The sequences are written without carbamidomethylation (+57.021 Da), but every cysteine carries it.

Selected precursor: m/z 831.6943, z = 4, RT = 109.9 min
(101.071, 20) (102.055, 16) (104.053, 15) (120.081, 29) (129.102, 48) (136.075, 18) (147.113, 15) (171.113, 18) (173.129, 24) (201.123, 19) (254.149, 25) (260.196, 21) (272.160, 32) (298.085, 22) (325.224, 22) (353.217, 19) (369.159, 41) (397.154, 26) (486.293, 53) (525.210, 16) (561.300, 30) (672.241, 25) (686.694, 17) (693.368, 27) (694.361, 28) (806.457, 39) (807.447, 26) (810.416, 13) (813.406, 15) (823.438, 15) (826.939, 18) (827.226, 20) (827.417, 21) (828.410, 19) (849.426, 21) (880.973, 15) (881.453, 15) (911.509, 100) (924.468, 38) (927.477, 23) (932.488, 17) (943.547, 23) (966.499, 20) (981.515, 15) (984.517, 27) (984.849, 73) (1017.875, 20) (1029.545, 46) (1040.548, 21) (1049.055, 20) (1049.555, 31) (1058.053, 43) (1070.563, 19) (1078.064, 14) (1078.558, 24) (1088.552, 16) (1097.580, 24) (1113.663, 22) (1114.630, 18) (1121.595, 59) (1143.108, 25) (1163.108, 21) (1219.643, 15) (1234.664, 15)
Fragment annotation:
- y1+, 147.113
- y2+, 260.196
- y4+, 486.293
- y8+, 943.547
- y10+, 1113.663
- y14++, 823.438
- y15++, 880.973
- y16++, 924.468
- y18++, 1029.545
- y18+++, 686.694
- y19++, 1058.053
- y21++, 1143.108
- b2+, 171.113
- b8+, 827.417
- y1-H2O+, 129.102
- y19-H2O++, 1049.055
- y19-NH3++, 1049.555
- Q immonium, 101.071
- E immonium, 102.055
- F immonium, 120.081
Peptide: LGKNGVEEVLGLGPLSDFEQQGLESLKPELK (prob. 90%)
PTMs: none
Chemical formula: C148H243N37O49
Theoretical neutral mass: 3322.7660 Da
Share of listed intensity explained: 32%
Precursor neutral mass: 3322.748 Da
Order not fixed by the main ion series: L1-G2, K3-E8, V9-L10, G11-L12, P14-L15, F18-Q21, G22-L23, E24-K27, P28-E29

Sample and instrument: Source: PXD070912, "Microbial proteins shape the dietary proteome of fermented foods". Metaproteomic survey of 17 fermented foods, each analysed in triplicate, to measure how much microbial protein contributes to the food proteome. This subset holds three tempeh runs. Recorded for this sample: material: tempeh; extract: SDS lysate, S-Trap tryptic peptides. Protease: trypsin. These are HCD spectra acquired on Orbitrap Exploris 480.